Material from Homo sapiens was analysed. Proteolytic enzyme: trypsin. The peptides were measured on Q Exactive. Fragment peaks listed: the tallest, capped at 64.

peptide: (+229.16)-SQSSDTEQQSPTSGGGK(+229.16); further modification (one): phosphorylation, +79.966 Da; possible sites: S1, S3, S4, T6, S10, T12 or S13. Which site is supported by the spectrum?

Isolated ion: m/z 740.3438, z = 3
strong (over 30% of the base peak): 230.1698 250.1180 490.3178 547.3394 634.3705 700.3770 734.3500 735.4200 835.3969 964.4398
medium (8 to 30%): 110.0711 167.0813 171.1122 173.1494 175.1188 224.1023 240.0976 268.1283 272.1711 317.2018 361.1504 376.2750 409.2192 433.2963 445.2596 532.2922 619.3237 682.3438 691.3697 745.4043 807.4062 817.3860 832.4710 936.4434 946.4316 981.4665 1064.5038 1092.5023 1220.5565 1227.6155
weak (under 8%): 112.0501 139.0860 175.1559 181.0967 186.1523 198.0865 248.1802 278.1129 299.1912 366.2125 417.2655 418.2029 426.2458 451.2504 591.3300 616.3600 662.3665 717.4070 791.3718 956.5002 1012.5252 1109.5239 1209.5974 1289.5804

The residue carrying it is S10: (+229.16)-SQSSDTEQQS(+79.97)PTSGGGK(+229.16). Fits S10, not T12: y6 at 735.4200 and y7 at 832.4710. The fragment evidence, y5 at 634.3705, y6 at 735.4200 and y7 at 832.4710, agrees with S10 but not with S13. The assignment to S10 agrees with b6 at 835.3969, b7 at 964.4398 and b8 at 1092.5023, while the assignment to T6 does not.

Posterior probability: 0.99
Fragment assignments:
m/z 734.35: b5
m/z 547.34: y4
m/z 634.37: y5
m/z 230.17: cleaved tag
m/z 964.44: b7
m/z 490.32: y3
m/z 735.42: y6
m/z 835.40: b6
m/z 1092.50: b8
m/z 445.26: b2
m/z 532.29: b3
m/z 433.30: y2
m/z 936.44: a7
m/z 817.39: b6-H2O
m/z 832.47: y7
m/z 317.20: b1
m/z 376.28: y1
m/z 619.32: b4
m/z 981.47: y8-H2O
m/z 1064.50: a8
m/z 1220.56: b9
m/z 946.43: b7-H2O
m/z 807.41: a6
m/z 417.27: a2
m/z 1289.58: b10-H3PO4
m/z 451.25: y8-H3PO4 2+
m/z 616.36: y5-H2O
m/z 717.41: y6-H2O
m/z 1109.52: y9-H2O
m/z 591.33: a4